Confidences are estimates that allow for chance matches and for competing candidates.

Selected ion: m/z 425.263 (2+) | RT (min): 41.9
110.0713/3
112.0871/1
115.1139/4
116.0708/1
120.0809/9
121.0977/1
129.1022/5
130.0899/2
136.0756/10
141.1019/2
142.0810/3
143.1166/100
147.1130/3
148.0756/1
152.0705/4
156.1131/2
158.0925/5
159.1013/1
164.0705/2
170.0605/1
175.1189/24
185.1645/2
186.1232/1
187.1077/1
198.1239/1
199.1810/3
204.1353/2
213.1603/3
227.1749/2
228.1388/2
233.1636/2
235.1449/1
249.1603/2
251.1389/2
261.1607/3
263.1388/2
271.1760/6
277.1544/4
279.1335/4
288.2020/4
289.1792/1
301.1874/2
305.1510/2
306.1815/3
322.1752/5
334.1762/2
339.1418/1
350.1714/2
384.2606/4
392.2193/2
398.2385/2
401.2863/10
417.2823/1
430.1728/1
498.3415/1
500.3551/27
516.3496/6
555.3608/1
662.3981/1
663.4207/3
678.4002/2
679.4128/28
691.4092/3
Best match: VSYVLLR
Probability: 0.45
Other candidates: VSYVILR (prob. 0.45)
The sequence fits with Ile and with Leu.
What each peak is for the leading candidate:
110.0713/3 "?"
112.0871/1 "immonium R-NH3"
115.1139/4 "?"
116.0708/1 "?"
120.0809/9 "?"
121.0977/1 "?"
129.1022/5 "?"
130.0899/2 "?"
136.0756/10 "immonium Y"
141.1019/2 "?"
142.0810/3 "?"
143.1166/100 "?"
147.1130/3 "?"
148.0756/1 "?"
152.0705/4 "?"
156.1131/2 "?"
158.0925/5 "y1-NH3"
159.1013/1 "?"
164.0705/2 "?"
170.0605/1 "?"
175.1189/24 "y1"
185.1645/2 "?"
186.1232/1 "?"
187.1077/1 "b2"
198.1239/1 "?"
199.1810/3 "?"
204.1353/2 "?"
213.1603/3 "?"
227.1749/2 "?"
228.1388/2 "?"
233.1636/2 "?"
235.1449/1 "?"
249.1603/2 "?"
251.1389/2 "?"
261.1607/3 "?"
263.1388/2 "?"
271.1760/6 "y2-NH3"
277.1544/4 "?"
279.1335/4 "?"
288.2020/4 "y2"
289.1792/1 "?"
301.1874/2 "?"
305.1510/2 "?"
306.1815/3 "?"
322.1752/5 "a3"
334.1762/2 "?"
339.1418/1 "?"
350.1714/2 "b3"
384.2606/4 "y3-NH3"
392.2193/2 "?"
398.2385/2 "?"
401.2863/10 "y3"
417.2823/1 "?"
430.1728/1 "?"
498.3415/1 "?"
500.3551/27 "y4"
516.3496/6 "?"
555.3608/1 "?"
662.3981/1 "?"
663.4207/3 "y5"
678.4002/2 "?"
679.4128/28 "?"
691.4092/3 "?"

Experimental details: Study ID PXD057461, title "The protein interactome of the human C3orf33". The sample was obtained from Homo sapiens. Conditions of this sample: strain: U2OS; material: cells; genotype: stable expression of 3xFlag-tagged C3orf33; treatment: anti-Flag affinity purification; medium: DMEM high glucose with 10% FBS; extract: anti-Flag bead eluate (3xFlag peptide competition). Digestion enzyme: trypsin. Instrument of acquisition: Q Exactive.